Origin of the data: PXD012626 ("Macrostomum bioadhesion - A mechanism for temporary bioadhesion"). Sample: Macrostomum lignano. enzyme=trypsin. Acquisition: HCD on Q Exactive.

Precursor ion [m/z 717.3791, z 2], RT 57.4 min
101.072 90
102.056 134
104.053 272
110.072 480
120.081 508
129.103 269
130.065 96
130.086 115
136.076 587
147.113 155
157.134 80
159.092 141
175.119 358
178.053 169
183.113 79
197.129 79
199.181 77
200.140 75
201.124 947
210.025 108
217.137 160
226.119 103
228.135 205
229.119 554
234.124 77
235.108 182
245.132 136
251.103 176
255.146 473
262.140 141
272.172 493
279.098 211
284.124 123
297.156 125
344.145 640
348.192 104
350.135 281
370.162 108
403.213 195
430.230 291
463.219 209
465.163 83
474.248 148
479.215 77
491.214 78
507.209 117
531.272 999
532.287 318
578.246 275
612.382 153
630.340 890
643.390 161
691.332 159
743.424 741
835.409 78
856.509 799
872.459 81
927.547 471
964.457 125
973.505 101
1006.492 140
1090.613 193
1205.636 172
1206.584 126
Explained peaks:
175.119 y1
272.172 y2
403.213 y3
474.248 y4
531.272 y5
630.340 y6
743.424 y7
856.509 y8
927.547 y9
1090.613 y10
1205.636 y11
229.119 b2
344.145 b3
507.209 b4
578.246 b5
691.332 b6
255.146 y2-NH3
201.124 a2
479.215 a4
228.135 int. VGA
235.108 int. YA
251.103 int. DY-CO
279.098 int. DY
348.192 int. YAL
350.135 int. DYA
463.219 int. LDYA
104.053 imm. M
136.076 imm. Y
Best match: DLDYALLVGAMPR
Est. probability: 99%
Modified residues: none | Formula: C64H104N16O19S | Monoisotopic mass: 1432.7384 Da | Precursor error: +3.6 ppm | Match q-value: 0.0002 | Residues the ladder does not order: D1-L2